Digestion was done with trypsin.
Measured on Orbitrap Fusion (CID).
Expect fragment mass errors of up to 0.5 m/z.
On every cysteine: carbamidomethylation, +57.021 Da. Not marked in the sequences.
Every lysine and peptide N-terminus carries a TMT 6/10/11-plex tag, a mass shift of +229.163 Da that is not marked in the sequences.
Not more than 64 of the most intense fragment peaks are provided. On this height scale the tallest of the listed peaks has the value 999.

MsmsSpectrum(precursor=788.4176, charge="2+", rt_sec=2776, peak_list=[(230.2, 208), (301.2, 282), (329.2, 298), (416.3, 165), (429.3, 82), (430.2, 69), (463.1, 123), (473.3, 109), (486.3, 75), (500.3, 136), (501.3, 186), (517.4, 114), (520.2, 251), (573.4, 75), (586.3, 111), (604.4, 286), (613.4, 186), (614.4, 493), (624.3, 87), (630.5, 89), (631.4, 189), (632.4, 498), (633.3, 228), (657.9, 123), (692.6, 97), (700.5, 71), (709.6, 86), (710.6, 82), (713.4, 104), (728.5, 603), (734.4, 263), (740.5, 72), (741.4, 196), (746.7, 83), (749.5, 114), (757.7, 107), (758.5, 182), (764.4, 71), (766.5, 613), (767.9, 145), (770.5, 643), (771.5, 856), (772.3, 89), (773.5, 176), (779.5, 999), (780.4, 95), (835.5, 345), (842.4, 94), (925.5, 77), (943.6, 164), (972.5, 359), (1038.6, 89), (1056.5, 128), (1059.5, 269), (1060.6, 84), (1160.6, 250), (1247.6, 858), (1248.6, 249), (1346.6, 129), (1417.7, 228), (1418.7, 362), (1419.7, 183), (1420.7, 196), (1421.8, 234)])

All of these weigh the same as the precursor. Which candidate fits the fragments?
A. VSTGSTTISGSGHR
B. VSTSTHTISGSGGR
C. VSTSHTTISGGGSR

C, that is, VSTSHTTISGGGSR. For the b and y ions, the match counts are 9 for A, 16 for B and 19 for C.

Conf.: 0.99
Marked peaks: 301.2 a1, 329.2 b1, 416.3 b2, 517.4 b3, 520.2 y6, 586.3 b4-H2O, 604.4 b4, 624.3 y13(2+), 633.3 y7, 657.9 b12(2+), 713.4 a5, 734.4 y8, 741.4 b5, 779.5 p-H2O(2+), 835.5 y9, 842.4 b6, 925.5 b7-H2O, 943.6 b7, 972.5 y10, 1038.6 b8-H2O, 1056.5 b8, 1059.5 y11, 1060.6 y11 isotope, 1160.6 y12, 1247.6 y13, 1248.6 y13 isotope